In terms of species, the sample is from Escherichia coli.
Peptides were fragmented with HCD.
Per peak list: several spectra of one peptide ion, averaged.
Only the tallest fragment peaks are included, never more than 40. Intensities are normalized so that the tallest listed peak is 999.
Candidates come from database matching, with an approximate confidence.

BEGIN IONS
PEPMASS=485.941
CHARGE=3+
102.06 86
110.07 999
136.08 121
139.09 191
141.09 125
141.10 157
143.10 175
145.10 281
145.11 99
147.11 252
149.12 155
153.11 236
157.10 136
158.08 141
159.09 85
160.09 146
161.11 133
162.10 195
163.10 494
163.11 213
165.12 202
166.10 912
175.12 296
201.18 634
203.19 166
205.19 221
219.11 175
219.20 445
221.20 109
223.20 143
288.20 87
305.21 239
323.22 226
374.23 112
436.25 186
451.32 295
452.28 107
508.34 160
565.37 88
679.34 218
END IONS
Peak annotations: {"y_1 +K(itraq8)": 451.32, "y_2 +G": 508.34, "b_1 +(itraq8)-M": 436.25, "b_4 +AGD": 679.34, "tag ion": 305.21}
What it could be:
1. (itraq8)-MAGDPTAGK(itraq8) [0.90]
Chemical formula: C48[13C]14H106N16[15N]2O19S
Calculated monoisotopic mass: 1454.8013 Da
Matched intensity: 12%
Bonds covered: 4 of 8
Source protein: PTS system glucose-specific EIICB component (ptsG, P69786)
Protein's organism: Escherichia coli
Order not shown by the fragments: A2-D4, P5-A7